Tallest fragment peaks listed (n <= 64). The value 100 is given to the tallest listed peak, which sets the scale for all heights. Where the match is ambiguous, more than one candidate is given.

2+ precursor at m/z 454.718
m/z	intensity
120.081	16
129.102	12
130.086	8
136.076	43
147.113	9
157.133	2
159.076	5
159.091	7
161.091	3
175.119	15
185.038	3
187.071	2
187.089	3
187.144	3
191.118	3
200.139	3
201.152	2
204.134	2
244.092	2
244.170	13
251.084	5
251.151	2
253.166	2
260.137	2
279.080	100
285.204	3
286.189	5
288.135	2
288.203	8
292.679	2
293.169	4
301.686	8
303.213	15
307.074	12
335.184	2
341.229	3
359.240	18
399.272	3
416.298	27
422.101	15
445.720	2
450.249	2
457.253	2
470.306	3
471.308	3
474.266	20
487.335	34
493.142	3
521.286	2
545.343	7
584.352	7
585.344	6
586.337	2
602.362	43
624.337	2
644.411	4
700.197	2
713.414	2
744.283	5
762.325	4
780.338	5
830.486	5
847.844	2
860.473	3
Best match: C(+39.99)YDALRK
How sure: 0.75
Peak assignments: 147.113 -> y1; 303.213 -> y2; 416.298 -> y3; 487.335 -> y4; 244.170 -> y4²⁺; 602.362 -> y5; 301.686 -> y5²⁺; 307.074 -> b2; 422.101 -> b3; 493.142 -> b4; 762.325 -> b6; 129.102 -> y1-H2O; 130.086 -> y1-NH3; 285.204 -> y2-H2O; 286.189 -> y2-NH3; 399.272 -> y3-NH3; 470.306 -> y4-NH3; 584.352 -> y5-H2O; 585.344 -> y5-NH3; 292.679 -> y5-H2O²⁺; 293.169 -> y5-NH3²⁺; 279.080 -> a2; 445.720 -> parent-H2O²⁺; 159.076 -> int. DA-CO; 187.071 -> int. DA; 341.229 -> int. ALR; 136.076 -> imm(Y)

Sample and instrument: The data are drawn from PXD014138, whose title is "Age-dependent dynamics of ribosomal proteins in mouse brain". Organism(s): Mus musculus. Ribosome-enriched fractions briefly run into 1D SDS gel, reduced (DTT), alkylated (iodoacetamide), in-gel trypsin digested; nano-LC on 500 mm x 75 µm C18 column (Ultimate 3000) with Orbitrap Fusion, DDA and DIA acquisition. Conditions of this sample: strain: CD-1 IGS. Proteins were digested with trypsin. Mass spectrometer: Orbitrap Fusion.